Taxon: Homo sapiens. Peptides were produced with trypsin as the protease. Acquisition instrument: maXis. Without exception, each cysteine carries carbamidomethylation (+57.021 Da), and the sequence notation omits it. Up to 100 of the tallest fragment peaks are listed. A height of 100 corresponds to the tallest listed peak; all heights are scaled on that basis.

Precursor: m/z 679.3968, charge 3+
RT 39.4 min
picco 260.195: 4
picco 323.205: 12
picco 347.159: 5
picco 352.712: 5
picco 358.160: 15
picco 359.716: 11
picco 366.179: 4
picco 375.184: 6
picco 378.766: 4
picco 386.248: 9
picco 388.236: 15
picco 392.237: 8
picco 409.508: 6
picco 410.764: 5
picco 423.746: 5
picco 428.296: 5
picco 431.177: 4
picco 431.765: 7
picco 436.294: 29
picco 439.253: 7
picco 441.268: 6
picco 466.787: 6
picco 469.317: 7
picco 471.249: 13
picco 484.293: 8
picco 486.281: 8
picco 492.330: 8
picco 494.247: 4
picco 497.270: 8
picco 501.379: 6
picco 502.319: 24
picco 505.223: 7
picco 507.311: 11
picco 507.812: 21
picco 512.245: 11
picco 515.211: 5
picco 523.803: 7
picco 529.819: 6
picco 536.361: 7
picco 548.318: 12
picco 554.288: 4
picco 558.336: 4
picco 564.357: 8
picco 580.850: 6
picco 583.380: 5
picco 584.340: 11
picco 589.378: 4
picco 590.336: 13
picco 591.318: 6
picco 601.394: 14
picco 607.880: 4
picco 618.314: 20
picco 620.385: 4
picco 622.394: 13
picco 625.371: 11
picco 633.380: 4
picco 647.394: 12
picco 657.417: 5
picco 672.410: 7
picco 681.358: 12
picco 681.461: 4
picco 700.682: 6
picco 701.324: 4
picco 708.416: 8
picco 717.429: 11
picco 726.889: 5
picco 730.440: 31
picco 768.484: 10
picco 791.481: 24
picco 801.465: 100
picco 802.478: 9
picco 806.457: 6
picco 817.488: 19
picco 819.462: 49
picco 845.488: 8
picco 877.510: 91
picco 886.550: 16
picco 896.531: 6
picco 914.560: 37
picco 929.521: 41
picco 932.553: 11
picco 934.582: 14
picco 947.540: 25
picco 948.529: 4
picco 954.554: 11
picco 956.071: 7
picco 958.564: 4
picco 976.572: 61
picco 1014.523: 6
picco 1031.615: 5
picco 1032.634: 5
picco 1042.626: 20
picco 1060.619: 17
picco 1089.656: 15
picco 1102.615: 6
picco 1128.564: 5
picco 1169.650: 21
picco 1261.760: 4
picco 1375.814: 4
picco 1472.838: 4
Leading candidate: GAPPKIPGGATLVFEVELLK (99%)
Formula: C96H158N22O26
Share of listed intensity explained: 36%
Protein match: Peptidyl-prolyl cis-trans isomerase FKBP2 (FKBP2, P26885)
Observed mass: 2035.169 Da
Order not shown by the fragments: G1-A2, P3-I6, P7-G8, E17-L18, L19-K20
Peak assignments:
* 877.510 = y7
* 976.572 = y8
* 929.521 = b11-H2O
* 730.440 = y6
* 436.294 = int PPKI
* 947.540 = b11
* 502.319 = y4
* 1060.619 = b12
* 358.160 = int EVE
* 1089.656 = y9
* 601.394 = y5
* 471.249 = int EVEL
* 954.554 = y18^2+
* 359.716 = b8^2+
* 497.270 = int PGGATL
* 564.357 = b6
* 439.253 = y7^2+
* 583.380 = y5-H2O
* 423.746 = b10^2+
* 958.564 = y8-H2O
* 1261.760 = y11
* 1472.838 = y14
* 260.195 = y2